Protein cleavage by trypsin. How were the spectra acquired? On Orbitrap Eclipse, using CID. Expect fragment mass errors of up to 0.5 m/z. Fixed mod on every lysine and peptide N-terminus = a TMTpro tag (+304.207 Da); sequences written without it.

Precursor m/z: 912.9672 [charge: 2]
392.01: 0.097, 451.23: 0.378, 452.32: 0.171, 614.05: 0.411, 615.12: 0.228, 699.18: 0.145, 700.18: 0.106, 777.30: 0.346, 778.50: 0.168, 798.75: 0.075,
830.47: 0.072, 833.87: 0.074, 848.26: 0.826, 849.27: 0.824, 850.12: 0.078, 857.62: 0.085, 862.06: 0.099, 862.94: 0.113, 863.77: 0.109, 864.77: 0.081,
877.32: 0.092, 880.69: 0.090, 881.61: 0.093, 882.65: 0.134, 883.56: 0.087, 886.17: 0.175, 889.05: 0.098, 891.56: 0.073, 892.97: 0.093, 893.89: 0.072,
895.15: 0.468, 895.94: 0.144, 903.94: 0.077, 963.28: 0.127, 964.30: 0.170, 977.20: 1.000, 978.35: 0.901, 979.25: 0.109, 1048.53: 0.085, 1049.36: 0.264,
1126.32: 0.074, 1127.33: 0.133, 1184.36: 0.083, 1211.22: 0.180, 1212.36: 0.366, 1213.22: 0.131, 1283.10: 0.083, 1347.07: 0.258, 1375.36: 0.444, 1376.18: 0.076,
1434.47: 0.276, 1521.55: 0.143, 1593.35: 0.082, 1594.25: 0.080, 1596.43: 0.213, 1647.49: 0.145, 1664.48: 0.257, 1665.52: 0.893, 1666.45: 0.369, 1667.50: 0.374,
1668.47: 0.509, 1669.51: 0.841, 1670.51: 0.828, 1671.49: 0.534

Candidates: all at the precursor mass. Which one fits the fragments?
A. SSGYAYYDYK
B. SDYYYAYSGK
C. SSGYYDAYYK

Option: C; peptide: SSGYYDAYYK.

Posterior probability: 99%
Peaks accounted for:
  392.01 b1
  451.23 y1 or a2
  614.05 y2
  699.18 b4
  777.30 y3
  830.47 y4-H2O
  848.26 y4
  862.06 b5
  903.94 precursor-H2O++
  963.28 y5
  977.20 b6
  1048.53 b7
  1126.32 y6
  1211.22 b8